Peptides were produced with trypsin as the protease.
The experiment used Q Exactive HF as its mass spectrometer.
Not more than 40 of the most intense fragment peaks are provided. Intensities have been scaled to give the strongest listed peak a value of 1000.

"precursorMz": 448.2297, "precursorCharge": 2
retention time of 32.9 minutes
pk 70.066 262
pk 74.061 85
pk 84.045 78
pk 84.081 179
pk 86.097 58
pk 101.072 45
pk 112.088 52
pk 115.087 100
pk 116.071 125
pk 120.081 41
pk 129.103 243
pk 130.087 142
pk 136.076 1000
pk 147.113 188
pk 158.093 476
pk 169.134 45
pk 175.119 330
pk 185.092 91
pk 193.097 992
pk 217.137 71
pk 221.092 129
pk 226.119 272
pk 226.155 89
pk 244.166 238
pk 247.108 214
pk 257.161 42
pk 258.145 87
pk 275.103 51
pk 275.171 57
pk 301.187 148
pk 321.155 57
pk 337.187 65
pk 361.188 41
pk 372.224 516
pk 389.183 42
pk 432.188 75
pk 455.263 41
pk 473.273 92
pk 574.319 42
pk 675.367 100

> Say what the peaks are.
147.11 = y1, 275.17 = y2, 372.22 = y3, 473.27 = y4, 574.32 = y5, 675.37 = y6, 221.09 = b2, 129.10 = y1-H2O, 130.09 = y1-NH3, 257.16 = y2-H2O, 258.15 = y2-NH3, 455.26 = y4-H2O, 193.10 = a2, 226.12 = int(PQ), 70.07 = imm P, 74.06 = imm T, 84.05 = imm Q-NH3, 84.08 = imm K-NH3, 101.07 = imm Q, 136.08 = imm Y

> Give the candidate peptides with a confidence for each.
GYTTTPQK
Certainty: 99%

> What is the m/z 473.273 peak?
The ion observed at m/z 473.273 is y4. It represents the last 4 residues (TPQK), charge 1+.

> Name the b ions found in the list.
b2.

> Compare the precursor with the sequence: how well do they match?
Error +0.2 ppm vs. calculated m/z 448.2296.